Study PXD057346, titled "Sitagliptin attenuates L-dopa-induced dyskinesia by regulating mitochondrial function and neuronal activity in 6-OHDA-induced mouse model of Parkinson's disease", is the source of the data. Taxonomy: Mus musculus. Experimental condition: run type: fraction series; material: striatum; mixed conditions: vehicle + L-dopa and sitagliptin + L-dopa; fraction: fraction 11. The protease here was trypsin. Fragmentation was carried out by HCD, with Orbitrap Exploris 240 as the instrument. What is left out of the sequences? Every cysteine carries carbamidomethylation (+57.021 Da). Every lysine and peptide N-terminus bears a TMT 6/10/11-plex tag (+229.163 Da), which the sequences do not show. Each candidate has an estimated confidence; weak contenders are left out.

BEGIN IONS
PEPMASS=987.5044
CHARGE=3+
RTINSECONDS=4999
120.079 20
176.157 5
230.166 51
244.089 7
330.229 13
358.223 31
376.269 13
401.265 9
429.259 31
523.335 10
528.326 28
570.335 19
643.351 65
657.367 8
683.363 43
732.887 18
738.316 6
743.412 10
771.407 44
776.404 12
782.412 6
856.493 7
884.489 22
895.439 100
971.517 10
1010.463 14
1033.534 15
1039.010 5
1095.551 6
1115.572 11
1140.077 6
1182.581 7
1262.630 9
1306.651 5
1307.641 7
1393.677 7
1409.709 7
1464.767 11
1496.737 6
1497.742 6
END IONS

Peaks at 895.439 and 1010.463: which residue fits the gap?
gap=115.024; residue=aspartate (D); residue mass=115.027

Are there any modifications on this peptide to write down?
No, none.

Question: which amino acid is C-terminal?
It is lysine (K).

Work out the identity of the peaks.
F immonium (120.079) | intact tag (230.166) | int(DQ) (244.089) | a1 (330.229) | b1 (358.223) | y1 (376.269) | a2 (401.265) | b2 (429.259) | y2 (523.335) | b3 (528.326) | int(PKD) (570.335) | b4 (643.351) | int(SPKD) (657.367) | y3 (683.363) | y8 2+ (732.887) | a5 (743.412) | b5 (771.407) | y9 2+ (776.404) | int(PKDPD) (782.412) | a6 (856.493) | b6 (884.489) | y5 (895.439) | b7 (971.517) | y6 (1010.463) | b15 2+ (1033.534) | y14 2+ (1039.010) | y15 2+ (1095.551) | b9 (1115.572) | b10 (1262.630) | b11 (1409.709) | y8 (1464.767) | b12 (1496.737) | b12 13C (1497.742)

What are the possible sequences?
QAVDQISSGFFSPKDPDCFK - secure